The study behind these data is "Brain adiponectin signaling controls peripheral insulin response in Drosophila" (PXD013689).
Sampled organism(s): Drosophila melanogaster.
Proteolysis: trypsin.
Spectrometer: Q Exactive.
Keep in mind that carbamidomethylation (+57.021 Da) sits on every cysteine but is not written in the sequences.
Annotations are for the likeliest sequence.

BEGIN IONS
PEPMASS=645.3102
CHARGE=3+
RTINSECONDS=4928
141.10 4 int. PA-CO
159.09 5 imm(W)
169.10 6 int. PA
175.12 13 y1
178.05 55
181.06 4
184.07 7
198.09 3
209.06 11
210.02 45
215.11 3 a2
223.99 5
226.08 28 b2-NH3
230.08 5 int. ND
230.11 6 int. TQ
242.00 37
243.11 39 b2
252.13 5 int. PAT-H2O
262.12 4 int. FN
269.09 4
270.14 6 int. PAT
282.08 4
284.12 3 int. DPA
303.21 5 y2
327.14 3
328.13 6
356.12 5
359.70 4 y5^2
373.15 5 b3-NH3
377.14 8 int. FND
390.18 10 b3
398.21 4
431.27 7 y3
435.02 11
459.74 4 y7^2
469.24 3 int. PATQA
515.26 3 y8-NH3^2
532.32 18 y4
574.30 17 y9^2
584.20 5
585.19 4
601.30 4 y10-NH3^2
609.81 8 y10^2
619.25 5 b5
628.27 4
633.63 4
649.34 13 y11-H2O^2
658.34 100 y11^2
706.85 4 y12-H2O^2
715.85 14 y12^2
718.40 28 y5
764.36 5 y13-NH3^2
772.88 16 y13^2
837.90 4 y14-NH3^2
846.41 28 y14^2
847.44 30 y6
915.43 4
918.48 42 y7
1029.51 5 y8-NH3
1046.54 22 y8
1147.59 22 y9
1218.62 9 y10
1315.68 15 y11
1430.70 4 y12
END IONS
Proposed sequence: NQFNDPATQAEWTQKR
Match confidence: 99%
Modifications: none | Chemical formula: C83H124N26O28 | Intensity explained: 72% | Cleavages seen: 14 of 15 | Neutral mass: 1932.909 Da